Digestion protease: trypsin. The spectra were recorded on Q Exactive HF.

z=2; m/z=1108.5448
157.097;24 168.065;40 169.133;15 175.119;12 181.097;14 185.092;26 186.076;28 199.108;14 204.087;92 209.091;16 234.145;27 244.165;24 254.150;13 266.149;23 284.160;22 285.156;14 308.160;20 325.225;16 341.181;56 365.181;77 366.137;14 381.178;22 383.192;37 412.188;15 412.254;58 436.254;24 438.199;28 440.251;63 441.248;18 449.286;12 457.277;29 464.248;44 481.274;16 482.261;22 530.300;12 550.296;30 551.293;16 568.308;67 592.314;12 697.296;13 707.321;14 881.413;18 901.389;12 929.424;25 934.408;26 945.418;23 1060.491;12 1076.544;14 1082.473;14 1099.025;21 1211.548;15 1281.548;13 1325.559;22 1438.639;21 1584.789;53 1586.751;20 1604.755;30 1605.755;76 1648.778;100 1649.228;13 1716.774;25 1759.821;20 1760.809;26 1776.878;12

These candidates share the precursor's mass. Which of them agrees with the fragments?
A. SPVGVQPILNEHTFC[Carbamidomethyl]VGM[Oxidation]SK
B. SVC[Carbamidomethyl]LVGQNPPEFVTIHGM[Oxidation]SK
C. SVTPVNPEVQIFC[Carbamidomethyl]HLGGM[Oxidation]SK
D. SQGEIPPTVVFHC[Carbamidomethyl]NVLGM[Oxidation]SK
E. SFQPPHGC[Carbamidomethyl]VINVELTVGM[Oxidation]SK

The answer is SPVGVQPILNEHTFC[Carbamidomethyl]VGM[Oxidation]SK, option A.

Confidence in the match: 99%
Assigned peaks: y2 = 234.145, y3 = 381.178, y4 = 438.199, y6 = 697.296, y8 = 945.418, y9 = 1082.473, y11 = 1325.559, y12 = 1438.639, y14 = 1648.778, b2 = 185.092, b3 = 284.160, b4 = 341.181, b5 = 440.251, b6 = 568.308, y8-CH4SO = 881.413, y14-CH4SO = 1584.789, y15-NH3 = 1759.821, b3-H2O = 266.149, b6-H2O = 550.296, a2 = 157.097, a5 = 412.254, precursor-CH4SO²⁺ = 1076.544, PVG internal = 254.150, GVQ internal = 285.156, PVGVQ internal = 481.274, y15-NH3+i = 1760.809